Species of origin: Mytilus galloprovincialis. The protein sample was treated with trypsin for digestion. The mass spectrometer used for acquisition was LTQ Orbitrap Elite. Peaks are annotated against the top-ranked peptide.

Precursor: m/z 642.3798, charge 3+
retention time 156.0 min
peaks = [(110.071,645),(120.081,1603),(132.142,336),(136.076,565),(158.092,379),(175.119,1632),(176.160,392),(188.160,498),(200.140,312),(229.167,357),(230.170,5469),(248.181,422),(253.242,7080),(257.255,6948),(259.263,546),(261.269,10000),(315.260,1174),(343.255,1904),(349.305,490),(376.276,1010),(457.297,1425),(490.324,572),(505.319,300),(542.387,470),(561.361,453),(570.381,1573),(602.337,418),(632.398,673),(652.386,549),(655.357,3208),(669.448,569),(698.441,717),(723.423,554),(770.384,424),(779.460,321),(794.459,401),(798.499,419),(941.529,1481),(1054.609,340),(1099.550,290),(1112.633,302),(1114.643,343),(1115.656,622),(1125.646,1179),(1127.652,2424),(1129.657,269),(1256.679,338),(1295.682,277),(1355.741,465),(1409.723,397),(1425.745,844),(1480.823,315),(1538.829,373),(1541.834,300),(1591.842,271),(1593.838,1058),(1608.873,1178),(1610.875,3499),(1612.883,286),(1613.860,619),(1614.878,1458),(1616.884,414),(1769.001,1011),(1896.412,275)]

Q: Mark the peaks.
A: F immonium at 120.081, Y immonium at 136.076, y1-NH3 at 158.092, y1 at 175.119, intact tag at 230.170, a1 at 315.260, b1 at 343.255, b2 at 457.297, a3 at 542.387, b3 at 570.381, internal EK[TMT6plex]D at 602.337, y5 at 655.357, b4 at 669.448, y6 at 770.384, b5 at 798.499, y7 at 1127.652, y8 at 1256.679, y9 at 1355.741

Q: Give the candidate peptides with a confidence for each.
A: [TMT6plex]-LNLVEK[TMT6plex]DYFGLR 99%

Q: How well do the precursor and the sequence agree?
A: We calculate m/z 642.3802, so the error is -0.6 ppm.

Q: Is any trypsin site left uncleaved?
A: The number of missed sites is 1: after K6.

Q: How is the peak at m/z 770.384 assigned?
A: The ion observed at m/z 770.384 is y6. It represents the last 6 residues (DYFGLR), charge 1+.